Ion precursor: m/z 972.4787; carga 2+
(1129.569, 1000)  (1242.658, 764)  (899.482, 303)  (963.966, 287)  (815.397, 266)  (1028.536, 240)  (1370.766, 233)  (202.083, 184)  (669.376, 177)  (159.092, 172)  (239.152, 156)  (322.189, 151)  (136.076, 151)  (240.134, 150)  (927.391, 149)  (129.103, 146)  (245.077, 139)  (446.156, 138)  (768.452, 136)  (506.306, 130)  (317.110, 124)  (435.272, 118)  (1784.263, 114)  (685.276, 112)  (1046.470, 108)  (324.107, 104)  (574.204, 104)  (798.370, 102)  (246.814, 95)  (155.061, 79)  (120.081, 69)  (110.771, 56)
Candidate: NSDEQKITEMVYAIFR - almost certain, 99%
Elemental formula: C85H134N22O28S
Theoretical neutral mass: 1942.9459 Da
Precursor mass error: -1.6 ppm
Explained intensity: 79%
Backbone bonds with an ion: 13 of 15
Residues whose order the peaks leave open: N1-S2, F15-R16
Peak labels: {"y9": 1129.569, "y10": 1242.658, "y7": 899.482, "precursor-NH3 2+": 963.966, "b7": 815.397, "y8": 1028.536, "y11": 1370.766, "b2": 202.083, "y5": 669.376, "y2": 322.189, "immonium Y": 136.076, "internal-DE": 245.077, "b4": 446.156, "y6": 768.452, "y4": 506.306, "b3": 317.110, "y3": 435.272, "b6-NH3": 685.276, "b5": 574.204, "b7-NH3": 798.370, "immonium F": 120.081}

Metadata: Source species: Mus musculus. Sample details: strain: HEK293T; extract: trypsin digest. Protease used: trypsin. Acquired on Orbitrap Fusion Lumos.